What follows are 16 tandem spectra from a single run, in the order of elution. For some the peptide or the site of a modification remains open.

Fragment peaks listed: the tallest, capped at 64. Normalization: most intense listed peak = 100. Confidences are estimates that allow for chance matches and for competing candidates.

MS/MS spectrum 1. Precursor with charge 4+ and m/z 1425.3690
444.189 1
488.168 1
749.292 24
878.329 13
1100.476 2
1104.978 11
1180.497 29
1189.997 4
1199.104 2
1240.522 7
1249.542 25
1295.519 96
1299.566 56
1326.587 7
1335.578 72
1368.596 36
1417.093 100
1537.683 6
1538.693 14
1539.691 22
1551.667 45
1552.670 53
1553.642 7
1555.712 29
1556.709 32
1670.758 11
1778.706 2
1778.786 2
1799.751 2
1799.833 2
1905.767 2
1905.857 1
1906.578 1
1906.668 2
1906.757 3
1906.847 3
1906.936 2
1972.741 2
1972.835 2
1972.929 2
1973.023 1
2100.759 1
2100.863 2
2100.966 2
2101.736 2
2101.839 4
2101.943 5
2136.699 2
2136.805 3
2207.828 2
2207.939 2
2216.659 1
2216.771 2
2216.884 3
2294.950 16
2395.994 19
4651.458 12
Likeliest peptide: unidentified
Neutral mass: 5697.447 Da

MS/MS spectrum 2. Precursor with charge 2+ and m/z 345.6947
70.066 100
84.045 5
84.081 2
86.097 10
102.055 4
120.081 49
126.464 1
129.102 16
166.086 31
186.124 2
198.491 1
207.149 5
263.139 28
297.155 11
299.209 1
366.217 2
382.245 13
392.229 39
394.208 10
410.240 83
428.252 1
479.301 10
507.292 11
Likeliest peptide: none found
Neutral mass: 689.375 Da

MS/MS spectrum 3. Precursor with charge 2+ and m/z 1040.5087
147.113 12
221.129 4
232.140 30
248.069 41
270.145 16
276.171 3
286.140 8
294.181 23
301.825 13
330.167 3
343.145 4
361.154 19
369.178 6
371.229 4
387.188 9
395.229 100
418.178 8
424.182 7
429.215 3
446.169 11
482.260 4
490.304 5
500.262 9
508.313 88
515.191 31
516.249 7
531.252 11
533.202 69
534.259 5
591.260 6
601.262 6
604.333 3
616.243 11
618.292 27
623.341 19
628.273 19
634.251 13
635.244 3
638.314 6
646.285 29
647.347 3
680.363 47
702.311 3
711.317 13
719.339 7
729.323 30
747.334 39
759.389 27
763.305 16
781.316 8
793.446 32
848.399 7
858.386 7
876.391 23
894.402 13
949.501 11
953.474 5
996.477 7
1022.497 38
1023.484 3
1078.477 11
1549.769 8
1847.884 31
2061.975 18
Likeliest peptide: unidentified
Neutral mass: 2079.003 Da

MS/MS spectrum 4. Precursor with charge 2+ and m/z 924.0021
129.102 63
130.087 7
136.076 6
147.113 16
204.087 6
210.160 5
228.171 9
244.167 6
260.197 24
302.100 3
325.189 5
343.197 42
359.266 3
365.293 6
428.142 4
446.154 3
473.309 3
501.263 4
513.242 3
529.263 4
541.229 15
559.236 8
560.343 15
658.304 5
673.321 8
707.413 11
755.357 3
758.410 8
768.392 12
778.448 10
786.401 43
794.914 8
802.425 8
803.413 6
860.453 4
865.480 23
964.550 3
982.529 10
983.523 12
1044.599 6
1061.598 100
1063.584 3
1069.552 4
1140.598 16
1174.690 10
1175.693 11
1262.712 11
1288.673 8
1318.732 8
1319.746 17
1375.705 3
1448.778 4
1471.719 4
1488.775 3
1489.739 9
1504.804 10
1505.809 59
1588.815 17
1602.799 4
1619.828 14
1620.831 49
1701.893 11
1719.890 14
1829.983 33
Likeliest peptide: no confident match
Neutral mass: 1845.990 Da

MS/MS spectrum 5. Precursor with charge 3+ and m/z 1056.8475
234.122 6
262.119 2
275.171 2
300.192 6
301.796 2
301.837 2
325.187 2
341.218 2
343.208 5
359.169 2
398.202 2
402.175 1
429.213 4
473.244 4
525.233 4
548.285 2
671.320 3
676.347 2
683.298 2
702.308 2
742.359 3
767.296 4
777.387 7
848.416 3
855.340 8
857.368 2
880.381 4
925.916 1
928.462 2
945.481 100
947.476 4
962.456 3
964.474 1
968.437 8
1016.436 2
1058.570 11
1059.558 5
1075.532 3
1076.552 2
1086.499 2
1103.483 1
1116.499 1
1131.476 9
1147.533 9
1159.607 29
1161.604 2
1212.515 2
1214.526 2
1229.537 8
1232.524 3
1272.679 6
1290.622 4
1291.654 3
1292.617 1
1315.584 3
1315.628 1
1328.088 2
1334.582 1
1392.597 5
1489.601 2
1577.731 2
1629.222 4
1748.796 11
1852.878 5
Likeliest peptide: unknown
Neutral mass: 3167.521 Da

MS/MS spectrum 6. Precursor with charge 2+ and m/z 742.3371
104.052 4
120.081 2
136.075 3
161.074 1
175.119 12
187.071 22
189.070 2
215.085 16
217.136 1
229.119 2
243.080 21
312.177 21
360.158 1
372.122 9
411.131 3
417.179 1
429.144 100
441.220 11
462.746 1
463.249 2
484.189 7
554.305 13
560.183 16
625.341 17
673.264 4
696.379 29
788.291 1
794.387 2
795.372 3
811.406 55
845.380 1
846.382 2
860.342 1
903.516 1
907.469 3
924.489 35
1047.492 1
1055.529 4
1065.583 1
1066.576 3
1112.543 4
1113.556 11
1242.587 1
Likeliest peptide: unidentified
Neutral mass: 1482.660 Da

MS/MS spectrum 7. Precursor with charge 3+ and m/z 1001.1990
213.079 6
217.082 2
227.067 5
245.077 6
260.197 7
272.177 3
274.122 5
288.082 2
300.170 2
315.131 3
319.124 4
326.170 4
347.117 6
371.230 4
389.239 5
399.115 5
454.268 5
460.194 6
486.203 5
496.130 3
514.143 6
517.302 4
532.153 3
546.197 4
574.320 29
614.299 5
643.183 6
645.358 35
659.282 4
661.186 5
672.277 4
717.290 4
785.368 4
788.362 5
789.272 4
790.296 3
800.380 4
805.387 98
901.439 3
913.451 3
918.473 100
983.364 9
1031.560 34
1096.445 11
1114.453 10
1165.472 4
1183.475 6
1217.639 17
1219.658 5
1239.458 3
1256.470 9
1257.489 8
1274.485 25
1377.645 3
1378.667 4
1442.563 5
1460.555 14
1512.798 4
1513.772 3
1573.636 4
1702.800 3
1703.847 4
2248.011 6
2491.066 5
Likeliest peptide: unidentified
Neutral mass: 3000.575 Da

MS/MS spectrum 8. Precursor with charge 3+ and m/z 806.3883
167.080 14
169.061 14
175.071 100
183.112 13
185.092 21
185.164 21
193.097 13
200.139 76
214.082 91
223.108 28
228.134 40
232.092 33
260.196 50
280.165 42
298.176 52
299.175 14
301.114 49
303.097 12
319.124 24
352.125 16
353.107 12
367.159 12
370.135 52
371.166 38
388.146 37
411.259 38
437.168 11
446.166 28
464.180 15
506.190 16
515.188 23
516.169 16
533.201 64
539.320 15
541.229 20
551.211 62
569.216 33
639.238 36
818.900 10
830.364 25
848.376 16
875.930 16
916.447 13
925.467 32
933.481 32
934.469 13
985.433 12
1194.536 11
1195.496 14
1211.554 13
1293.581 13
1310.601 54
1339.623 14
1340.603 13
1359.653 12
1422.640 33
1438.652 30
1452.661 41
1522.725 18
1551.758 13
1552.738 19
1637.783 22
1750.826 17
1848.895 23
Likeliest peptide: no reliable match
Neutral mass: 2416.143 Da

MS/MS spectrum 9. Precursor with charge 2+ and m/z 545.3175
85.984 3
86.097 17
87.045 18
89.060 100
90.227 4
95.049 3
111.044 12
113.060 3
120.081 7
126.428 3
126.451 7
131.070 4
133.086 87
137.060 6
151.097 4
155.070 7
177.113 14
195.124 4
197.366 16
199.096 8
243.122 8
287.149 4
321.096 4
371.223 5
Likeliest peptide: unidentified
Neutral mass: 1088.620 Da

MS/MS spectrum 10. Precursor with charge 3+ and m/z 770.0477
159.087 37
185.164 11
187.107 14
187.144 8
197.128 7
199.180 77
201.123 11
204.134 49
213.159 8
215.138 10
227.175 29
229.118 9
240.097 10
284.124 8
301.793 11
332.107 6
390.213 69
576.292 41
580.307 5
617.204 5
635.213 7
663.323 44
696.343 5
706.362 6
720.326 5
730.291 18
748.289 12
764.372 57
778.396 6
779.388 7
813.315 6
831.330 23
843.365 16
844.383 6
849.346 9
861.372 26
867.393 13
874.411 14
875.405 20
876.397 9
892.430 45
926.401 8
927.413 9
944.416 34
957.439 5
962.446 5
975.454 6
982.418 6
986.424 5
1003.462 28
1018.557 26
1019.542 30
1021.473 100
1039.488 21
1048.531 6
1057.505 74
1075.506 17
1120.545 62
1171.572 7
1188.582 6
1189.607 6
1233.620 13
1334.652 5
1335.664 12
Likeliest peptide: no reliable match
Neutral mass: 2307.121 Da
Part of the spectrum fits: LINDTSDTLTLVEQTSWWGK (3+, m/z 769.72): y2 204.134, b2 227.175, y3 390.213, y4 576.292, y5 663.323, y6 764.372, y7 892.430, y8 1021.473, y9 1120.545, y10 1233.620

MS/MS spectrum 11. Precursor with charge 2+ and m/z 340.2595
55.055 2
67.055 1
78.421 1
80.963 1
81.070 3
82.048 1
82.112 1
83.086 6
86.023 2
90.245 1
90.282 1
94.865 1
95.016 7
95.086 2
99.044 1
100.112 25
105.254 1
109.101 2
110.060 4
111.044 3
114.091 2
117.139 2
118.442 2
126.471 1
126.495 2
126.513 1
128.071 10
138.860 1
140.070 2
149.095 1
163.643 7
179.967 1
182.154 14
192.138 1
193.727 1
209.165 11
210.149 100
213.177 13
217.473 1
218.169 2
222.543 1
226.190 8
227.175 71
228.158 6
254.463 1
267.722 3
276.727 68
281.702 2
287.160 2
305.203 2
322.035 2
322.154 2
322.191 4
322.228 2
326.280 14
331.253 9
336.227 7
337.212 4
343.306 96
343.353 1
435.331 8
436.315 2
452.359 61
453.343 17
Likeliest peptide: unassigned
Neutral mass: 678.504 Da

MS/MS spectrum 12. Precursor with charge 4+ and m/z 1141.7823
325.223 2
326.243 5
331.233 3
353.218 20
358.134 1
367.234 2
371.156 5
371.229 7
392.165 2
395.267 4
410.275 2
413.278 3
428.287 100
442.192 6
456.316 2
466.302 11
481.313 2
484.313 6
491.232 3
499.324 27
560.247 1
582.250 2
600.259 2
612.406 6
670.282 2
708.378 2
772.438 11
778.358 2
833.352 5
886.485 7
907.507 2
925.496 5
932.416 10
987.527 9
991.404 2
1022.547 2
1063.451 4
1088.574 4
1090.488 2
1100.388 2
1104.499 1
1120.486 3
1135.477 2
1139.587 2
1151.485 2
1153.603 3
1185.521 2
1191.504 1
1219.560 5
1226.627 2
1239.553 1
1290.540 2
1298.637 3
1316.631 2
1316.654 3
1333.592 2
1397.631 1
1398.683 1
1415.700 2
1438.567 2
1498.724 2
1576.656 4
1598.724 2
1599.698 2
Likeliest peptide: none found
Neutral mass: 4563.100 Da

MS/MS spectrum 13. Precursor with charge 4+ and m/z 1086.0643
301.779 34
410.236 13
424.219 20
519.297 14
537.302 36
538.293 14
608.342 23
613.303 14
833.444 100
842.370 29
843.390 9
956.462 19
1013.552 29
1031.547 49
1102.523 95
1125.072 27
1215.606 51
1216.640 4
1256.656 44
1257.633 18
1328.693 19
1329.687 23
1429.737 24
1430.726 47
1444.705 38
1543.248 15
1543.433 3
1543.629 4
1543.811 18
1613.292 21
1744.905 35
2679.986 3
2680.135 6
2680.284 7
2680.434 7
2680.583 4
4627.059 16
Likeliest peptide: unknown
Neutral mass: 4340.228 Da

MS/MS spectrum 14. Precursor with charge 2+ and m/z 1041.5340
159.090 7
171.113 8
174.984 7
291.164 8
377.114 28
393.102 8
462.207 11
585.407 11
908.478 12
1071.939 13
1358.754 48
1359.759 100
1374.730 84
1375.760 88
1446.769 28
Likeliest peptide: no confident match
Neutral mass: 2081.053 Da

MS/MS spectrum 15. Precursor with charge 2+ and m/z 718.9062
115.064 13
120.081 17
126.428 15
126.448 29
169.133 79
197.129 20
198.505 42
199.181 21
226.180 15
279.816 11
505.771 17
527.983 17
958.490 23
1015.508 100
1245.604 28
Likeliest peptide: not identified
Neutral mass: 1435.798 Da

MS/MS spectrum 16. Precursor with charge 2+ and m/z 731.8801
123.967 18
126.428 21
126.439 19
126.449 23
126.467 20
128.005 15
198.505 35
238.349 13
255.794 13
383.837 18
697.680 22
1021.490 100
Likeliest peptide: none found
Neutral mass: 1461.746 Da

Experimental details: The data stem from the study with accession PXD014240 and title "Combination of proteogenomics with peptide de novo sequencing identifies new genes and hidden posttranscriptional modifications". Source species: Sordaria macrospora. The sample: strain: R19027 (wild type); genotype: wild type; genome: PRJNA391581; material: mycelium; time: 7 days; medium: BMM liquid medium; method: trypsin digestion, pH 8. Protease for the digest: trypsin.